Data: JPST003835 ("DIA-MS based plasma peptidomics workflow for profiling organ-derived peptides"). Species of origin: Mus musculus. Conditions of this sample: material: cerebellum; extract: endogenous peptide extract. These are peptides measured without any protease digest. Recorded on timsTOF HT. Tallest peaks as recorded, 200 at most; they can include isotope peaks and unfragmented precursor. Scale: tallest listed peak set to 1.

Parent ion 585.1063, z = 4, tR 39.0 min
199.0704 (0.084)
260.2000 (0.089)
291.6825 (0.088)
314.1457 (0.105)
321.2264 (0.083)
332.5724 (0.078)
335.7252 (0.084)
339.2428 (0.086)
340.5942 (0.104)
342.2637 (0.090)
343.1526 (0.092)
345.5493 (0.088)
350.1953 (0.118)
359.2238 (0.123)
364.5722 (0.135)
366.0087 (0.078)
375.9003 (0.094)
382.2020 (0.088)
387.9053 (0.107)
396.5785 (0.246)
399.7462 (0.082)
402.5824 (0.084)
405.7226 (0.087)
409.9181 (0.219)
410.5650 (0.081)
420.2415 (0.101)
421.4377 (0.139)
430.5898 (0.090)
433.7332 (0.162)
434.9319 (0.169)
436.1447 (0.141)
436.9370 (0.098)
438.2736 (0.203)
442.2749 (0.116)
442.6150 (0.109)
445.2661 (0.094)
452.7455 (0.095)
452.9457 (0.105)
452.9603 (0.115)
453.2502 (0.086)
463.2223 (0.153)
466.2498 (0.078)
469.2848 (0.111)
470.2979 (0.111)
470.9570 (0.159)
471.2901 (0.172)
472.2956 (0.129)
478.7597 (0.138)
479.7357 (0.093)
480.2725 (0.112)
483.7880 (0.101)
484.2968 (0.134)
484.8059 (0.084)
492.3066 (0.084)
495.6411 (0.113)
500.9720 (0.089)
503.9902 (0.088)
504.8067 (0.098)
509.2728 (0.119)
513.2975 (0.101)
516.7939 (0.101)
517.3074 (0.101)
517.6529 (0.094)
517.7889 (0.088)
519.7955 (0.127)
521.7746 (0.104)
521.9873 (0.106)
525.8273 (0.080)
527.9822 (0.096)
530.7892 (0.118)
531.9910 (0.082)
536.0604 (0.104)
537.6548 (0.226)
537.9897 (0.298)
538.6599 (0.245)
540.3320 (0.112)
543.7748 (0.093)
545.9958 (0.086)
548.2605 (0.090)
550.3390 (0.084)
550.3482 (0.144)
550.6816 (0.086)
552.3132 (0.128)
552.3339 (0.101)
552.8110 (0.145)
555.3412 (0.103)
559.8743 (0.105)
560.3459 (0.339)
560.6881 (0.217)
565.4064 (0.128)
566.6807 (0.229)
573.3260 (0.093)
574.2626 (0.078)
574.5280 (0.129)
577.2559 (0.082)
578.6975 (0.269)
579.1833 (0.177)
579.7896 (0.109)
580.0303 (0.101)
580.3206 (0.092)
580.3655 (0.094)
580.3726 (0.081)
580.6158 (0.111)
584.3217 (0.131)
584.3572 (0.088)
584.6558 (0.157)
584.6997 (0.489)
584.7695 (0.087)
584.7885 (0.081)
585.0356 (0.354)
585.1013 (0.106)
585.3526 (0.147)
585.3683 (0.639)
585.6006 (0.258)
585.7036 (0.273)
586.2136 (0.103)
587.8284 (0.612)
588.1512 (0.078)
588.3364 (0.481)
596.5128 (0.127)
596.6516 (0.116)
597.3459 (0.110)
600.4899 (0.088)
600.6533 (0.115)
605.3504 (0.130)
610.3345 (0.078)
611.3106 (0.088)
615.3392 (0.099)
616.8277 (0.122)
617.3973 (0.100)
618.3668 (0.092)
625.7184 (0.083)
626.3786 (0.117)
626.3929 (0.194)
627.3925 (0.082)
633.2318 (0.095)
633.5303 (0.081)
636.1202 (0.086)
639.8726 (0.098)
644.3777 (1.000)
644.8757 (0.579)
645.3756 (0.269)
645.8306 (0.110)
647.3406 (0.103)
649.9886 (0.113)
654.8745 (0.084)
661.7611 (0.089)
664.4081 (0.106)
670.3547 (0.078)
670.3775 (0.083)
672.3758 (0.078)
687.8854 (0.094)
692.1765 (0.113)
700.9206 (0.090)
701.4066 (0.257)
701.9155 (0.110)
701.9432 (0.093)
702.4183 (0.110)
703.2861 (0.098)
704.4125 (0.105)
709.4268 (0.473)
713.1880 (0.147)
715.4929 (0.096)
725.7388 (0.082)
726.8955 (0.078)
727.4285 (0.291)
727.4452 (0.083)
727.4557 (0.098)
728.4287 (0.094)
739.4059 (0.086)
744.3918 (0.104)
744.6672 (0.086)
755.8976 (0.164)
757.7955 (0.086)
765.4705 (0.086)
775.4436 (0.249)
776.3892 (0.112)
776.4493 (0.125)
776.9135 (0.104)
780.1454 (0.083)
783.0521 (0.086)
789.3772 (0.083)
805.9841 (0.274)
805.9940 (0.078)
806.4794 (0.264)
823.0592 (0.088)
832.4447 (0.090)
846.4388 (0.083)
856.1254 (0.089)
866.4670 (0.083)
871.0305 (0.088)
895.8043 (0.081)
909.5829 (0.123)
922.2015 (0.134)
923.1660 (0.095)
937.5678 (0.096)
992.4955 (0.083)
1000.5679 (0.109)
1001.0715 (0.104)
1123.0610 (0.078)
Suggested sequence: KPLSSLTPLIIAAKEAIKNSSR, very strong, 99%
Error: +7.2 ppm; Intensity explained: 26%; From protein: Serine/threonine-protein kinase PAK 3 (Pak3, Q61036); Location: 538-559; Taxon: Mus musculus; Residues the ladder does not order: K1-L3, P8-L9, I17-K18, N19-R22
Fragment ions: b3-H2O+ = 321.2264, b3+ = 339.2428, y8++ = 452.7455, y8++ iso1 = 453.2502, y4+ = 463.2223, b9++ = 469.2848, b5+ = 513.2975, y9++ = 516.7939, b10-NH3++ = 517.3074, b10++ = 525.8273, y15+++ = 537.6548, y15+++ iso1 = 537.9897, y10++ = 552.3132, y10++ iso1 = 552.8110, precursor++++ = 585.1013, precursor++++ iso1 = 585.3526, precursor++++ iso2 = 585.6006, y11++ = 587.8284, b18+++ = 625.7184, b6+ = 626.3929, b6+ iso1 = 627.3925, y12++ = 644.3777, y12++ iso1 = 644.8757, y12++ iso2 = 645.3756, y13++ = 700.9206, y6+ = 704.4125, b7-H2O+ = 709.4268, b7+ = 727.4285, b7+ iso1 = 728.4287, y7+ = 775.4436, y7+ iso1 = 776.4493, y15++ = 805.9841, y15++ iso1 = 806.4794, b9+ = 937.5678